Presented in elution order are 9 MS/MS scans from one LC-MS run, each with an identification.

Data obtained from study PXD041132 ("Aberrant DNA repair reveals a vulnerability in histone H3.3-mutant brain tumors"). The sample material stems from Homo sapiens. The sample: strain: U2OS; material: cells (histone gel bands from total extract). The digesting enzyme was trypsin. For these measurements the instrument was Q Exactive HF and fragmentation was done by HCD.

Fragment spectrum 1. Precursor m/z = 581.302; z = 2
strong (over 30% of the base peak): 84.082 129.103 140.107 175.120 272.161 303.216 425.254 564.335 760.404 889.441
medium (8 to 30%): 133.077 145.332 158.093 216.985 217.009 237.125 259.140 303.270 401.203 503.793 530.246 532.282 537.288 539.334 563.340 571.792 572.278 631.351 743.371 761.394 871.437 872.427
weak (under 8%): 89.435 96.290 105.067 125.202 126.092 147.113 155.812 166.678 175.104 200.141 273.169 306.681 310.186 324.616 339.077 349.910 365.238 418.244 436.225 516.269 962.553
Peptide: SK(prop)EEVNDKR at M+1 0.90
Modifications: propionylation on K2
Calculated mass: 1159.5833 Da
Residues the ladder does not order: none
Peak identities: y1 +R (175.120); y2 +K (303.216); y3 +D (418.244); y4 +N (532.282); y5 +V (631.351); y6 +E (760.404); y7 +E (889.441); y8(2+) +K(prop) (537.288); b2 +SK(prop) (272.161); b3 +E (401.203); b4 +E (530.246); b6 +VN (743.371); y1-NH3 (158.093); y7-H2O (871.437); y7-NH3 (872.427); y7-H2O(2+) (436.225); precursor-H2O(2+) (571.792); precursor-NH3(2+) (572.278); immonium K-NH3 (84.082)

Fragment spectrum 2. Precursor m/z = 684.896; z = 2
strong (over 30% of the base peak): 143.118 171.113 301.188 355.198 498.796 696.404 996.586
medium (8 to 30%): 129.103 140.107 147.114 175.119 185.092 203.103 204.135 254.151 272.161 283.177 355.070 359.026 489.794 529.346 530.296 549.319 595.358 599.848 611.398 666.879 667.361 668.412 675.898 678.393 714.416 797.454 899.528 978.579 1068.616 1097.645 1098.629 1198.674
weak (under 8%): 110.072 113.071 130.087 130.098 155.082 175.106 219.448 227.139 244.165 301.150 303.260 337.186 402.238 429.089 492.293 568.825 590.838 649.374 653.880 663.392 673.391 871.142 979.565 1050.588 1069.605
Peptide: AVTTPGKK(prop)GATPGK 0.85
Modifications: propionylation on K8
Calculated mass: 1367.7773 Da
Residues the ladder does not order: G6-K7, G9-A10
Peak identities: y1 +K (147.114); y2 +G (204.135); y3 +P (301.188); y4 +T (402.238); y6 +GA (530.296); y7 +K(prop) (714.416); y9 +GK (899.528); y10 +P (996.586); y10(2+) (498.796); y11 +T (1097.645); y11(2+) (549.319); y12 +T (1198.674); y12(2+) (599.848); y13(2+) +V (649.374); b2 +AV (171.113); b3 +T (272.161); b11 (1068.616); y1-H2O (129.103); y1-NH3 (130.087); y3-H2O (283.177); y7-H2O (696.404); y10-H2O (978.579); y10-NH3 (979.565); y10-H2O(2+) (489.794); y12-H2O(2+) (590.838); b3-H2O (254.151); b4-H2O (355.198); b11-H2O (1050.588); a2 (143.118); a3 (244.165); precursor-H2O(2+) (675.898); internal PG (155.082); internal TT-H2O (185.092); internal TT (203.103); internal PGKK(prop)GA (595.358)

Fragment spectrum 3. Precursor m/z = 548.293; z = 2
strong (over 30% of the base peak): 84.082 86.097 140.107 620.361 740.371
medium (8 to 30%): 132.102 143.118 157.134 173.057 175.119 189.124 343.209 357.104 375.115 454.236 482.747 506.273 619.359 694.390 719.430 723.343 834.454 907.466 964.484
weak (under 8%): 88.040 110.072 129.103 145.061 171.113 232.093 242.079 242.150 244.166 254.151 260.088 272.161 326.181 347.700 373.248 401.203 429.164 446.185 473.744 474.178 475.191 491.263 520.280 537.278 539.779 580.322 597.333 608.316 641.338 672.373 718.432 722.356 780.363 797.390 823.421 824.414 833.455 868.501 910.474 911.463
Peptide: K(prop)SQHADK(prop)GL 0.90
Modifications: propionylation on K1 and propionylation on K7
Calculated mass: 1094.5720 Da
Residues the ladder does not order: Q3-H4
Peak identities: y1 +L (132.102); y2 +G (189.124); y3 +K(prop) (373.248); y8 (911.463); b2 +K(prop)S (272.161); b4 +QH (537.278); b5 +A (608.316); b6 +D (723.343); b7 +K(prop) (907.466); b7(2+) (454.236); b8 +G (964.484); b8(2+) (482.747); y2-H2O (171.113); b2-H2O (254.151); b8-H2O(2+) (473.744); a1 (157.134); a2 (244.166); a5 (580.322); precursor-NH3(2+) (539.779); immonium L/I (86.097); immonium D (88.040); immonium H (110.072)

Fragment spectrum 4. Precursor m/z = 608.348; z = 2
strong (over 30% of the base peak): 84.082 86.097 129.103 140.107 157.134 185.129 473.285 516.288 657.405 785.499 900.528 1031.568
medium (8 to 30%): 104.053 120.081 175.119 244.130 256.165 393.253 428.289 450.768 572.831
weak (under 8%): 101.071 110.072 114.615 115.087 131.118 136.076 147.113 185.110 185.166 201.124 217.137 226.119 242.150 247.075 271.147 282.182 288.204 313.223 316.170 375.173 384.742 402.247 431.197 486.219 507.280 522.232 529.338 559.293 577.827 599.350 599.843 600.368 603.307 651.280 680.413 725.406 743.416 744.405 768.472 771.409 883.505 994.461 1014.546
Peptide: AIMDKK(prop)ANIR 0.90
Modifications: propionylation on K6
Calculated mass: 1214.6805 Da
Residues the ladder does not order: none
Peak identities: y1 +R (175.119); y2 +I (288.204); y3 +N (402.247); y4 +A (473.285); y5 +K(prop) (657.405); y6 +K (785.499); y6(2+) (393.253); y7 +D (900.528); y7(2+) (450.768); y8 +M (1031.568); y8(2+) (516.288); y9(2+) +I (572.831); b2 +AI (185.129); b3 +M (316.170); b4 +D (431.197); b5 +K (559.293); b6 +K(prop) (743.416); y6-NH3 (768.472); y6-NH3(2+) (384.742); y7-NH3 (883.505); y8-NH3 (1014.546); y8-H2O(2+) (507.280); b5-H2O(2+) (271.147); b6-H2O (725.406); a2 (157.134); internal DK (244.130); internal MD (247.075); internal K(prop)A (256.165); internal KK(prop) (313.223); internal MDK (375.173); immonium K-NH3 (84.082); immonium L/I (86.097); immonium M (104.053)

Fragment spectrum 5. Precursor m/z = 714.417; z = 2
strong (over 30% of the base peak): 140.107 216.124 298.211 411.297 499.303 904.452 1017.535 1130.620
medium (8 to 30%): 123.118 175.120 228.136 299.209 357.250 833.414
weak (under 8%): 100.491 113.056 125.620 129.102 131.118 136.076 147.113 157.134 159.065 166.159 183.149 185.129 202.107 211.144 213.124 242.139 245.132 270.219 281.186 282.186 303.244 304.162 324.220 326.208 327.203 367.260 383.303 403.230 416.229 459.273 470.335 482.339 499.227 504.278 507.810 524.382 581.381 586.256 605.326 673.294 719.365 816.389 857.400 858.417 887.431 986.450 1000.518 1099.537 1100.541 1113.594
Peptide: LK(prop)LIANNTTVER 0.90
Modifications: propionylation on K2
Calculated mass: 1426.8144 Da
Residues the ladder does not order: L1-K2
Peak identities: y1 +R (175.120); y2 +E (304.162); y3 +V (403.230); y4 +T (504.278); y5 +T (605.326); y6 +N (719.365); y7 +N (833.414); y8 +A (904.452); y9 +I (1017.535); y10 +L (1130.620); b2 +LK(prop) (298.211); b3 +L (411.297); b4 +I (524.382); y7-NH3 (816.389); y8-NH3 (887.431); y10-NH3 (1113.594); b2-NH3 (281.186); a2 (270.219); a3 (383.303); internal IA-CO (157.134); internal IA (185.129)

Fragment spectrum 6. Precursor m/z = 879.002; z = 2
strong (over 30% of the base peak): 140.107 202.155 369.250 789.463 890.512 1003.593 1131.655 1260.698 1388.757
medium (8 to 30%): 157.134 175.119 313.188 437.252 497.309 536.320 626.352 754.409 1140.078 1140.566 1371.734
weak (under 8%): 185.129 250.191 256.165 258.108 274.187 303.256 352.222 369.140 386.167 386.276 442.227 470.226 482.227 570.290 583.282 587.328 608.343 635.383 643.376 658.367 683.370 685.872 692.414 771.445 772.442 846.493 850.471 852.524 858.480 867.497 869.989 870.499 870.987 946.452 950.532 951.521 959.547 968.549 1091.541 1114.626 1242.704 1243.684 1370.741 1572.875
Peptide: K(prop)K(prop)QEQLTPGVVYVR 0.90
Modifications: propionylation on K1 and propionylation on K2
Calculated mass: 1755.9883 Da
Residues the ladder does not order: none
Peak identities: y1 +R (175.119); y2 +V (274.187); y3 +Y (437.252); y4 +V (536.320); y5 +V (635.383); y6 +G (692.414); y7 +P (789.463); y8 +T (890.512); y9 +L (1003.593); y10 +Q (1131.655); y11 +E (1260.698); y12 +Q (1388.757); y13 +K(prop) (1572.875); b2 +K(prop)K(prop) (369.250); b3 +Q (497.309); b4 +E (626.352); b5 +Q (754.409); b6 +L (867.497); b7 +T (968.549); y7-NH3 (772.442); y10-NH3 (1114.626); y12-H2O (1370.741); y12-NH3 (1371.734); y12-H2O(2+) (685.872); b2-NH3 (352.222); b4-H2O (608.343); b6-NH3 (850.471); b7-H2O (950.532); b7-NH3 (951.521); a1 (157.134); internal GVV (256.165); internal QE (258.108); internal K(prop)Q (313.188); internal QEQ (386.167); internal K(prop)QE (442.227); internal K(prop)QEQ (570.290)

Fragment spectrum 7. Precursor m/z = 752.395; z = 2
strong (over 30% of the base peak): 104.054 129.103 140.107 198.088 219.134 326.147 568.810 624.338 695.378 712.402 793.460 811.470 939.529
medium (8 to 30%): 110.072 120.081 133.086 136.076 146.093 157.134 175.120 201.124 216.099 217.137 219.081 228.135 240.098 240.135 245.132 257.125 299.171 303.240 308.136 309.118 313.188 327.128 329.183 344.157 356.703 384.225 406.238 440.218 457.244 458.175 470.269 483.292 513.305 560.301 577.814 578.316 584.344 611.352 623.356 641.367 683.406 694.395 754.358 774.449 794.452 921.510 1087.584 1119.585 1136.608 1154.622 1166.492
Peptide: QSLQK(prop)AVQQSMLS 0.90
Modifications: propionylation on K5
Calculated mass: 1502.7763 Da
Residues the ladder does not order: Q1-S2, Q9-S10, L12-S13
Peak identities: y2 +LS (219.134); b2 +QS (216.099); b3 +L (329.183); b4 +Q (457.244); b5 +K(prop) (641.367); b6 +A (712.402); b6(2+) (356.703); b7 +V (811.470); b7(2+) (406.238); b8 +Q (939.529); b8(2+) (470.269); b10 +QS (1154.622); b10(2+) (577.814); y2-H2O (201.124); b2-H2O (198.088); b4-NH3 (440.218); b5-H2O (623.356); b5-NH3 (624.338); b6-H2O (694.395); b6-NH3 (695.378); b7-H2O (793.460); b7-NH3 (794.452); b10-H2O (1136.608); b10-H2O(2+) (568.810); internal ML-CO (217.137); internal SM (219.081); internal VQ (228.135); internal ML (245.132); internal QQ (257.125); internal AVQ (299.171); internal QK(prop) (313.188); internal QQS-H2O (326.147); internal QQS (344.157); internal QK(prop)A (384.225); internal QK(prop)AV (483.292); internal SLQK(prop) (513.305); immonium M (104.054); b10(2+) isotope (578.316)

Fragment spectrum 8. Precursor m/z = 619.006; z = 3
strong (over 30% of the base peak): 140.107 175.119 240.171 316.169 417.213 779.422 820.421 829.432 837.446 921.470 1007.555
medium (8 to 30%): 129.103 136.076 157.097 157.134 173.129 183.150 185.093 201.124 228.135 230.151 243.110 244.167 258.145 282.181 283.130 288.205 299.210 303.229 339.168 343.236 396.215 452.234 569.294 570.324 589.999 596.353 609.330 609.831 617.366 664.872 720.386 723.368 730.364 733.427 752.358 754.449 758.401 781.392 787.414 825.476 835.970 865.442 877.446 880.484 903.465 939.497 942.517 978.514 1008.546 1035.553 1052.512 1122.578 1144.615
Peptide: SPLTQK(prop)HGLGYSLLER 0.90
Modifications: propionylation on K6
Calculated mass: 1853.9999 Da
Residues the ladder does not order: T4-Q5, G8-L9, G10-Y11, S12-E15
Peak identities: y1 +R (175.119); y5 (617.366); y7 +GY (837.446); y9 +GL (1007.555); y10 +H (1144.615); y11(2+) +K(prop) (664.872); y13(2+) +TQ (779.422); y14(2+) +L (835.970); y15(3+) +P (589.999); b2 +SP (185.093); y7-NH3 (820.421); y12-NH3(2+) (720.386); a2 (157.097); internal GLG (228.135); immonium Y (136.076)

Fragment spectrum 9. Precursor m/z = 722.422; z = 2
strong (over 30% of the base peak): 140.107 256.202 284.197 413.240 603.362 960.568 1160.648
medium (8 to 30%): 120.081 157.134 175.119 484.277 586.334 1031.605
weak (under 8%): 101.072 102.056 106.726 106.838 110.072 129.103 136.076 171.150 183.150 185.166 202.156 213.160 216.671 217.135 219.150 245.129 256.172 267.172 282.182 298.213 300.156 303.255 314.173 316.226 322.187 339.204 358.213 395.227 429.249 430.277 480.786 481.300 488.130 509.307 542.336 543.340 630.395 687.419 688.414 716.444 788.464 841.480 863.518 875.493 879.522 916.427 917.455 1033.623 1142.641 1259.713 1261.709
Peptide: K(prop)VEAPFIPK(prop)FR 0.90
Modifications: propionylation on K1 and propionylation on K9
Calculated mass: 1442.8286 Da
Residues the ladder does not order: P8-K9
Peak identities: y1 +R (175.119); y2 +F (322.187); y4 +PK(prop) (603.362); y5 +I (716.444); y6 +F (863.518); y7 +P (960.568); y7(2+) (480.786); y8 +A (1031.605); y9 +E (1160.648); y10 +V (1259.713); b2 +K(prop)V (284.197); b3 +E (413.240); b4 +A (484.277); b7 +PFI (841.480); y4-NH3 (586.334); y9-H2O (1142.641); b2-NH3 (267.172); b3-H2O (395.227); a1 (157.134); a2 (256.202); internal PF-CO (217.135); internal PF (245.129); internal PK(prop) (282.182); internal VEA (300.156); internal PFI (358.213); internal PK(prop)F (429.249); internal FIPK(prop) (542.336); immonium E (102.056); immonium F (120.081)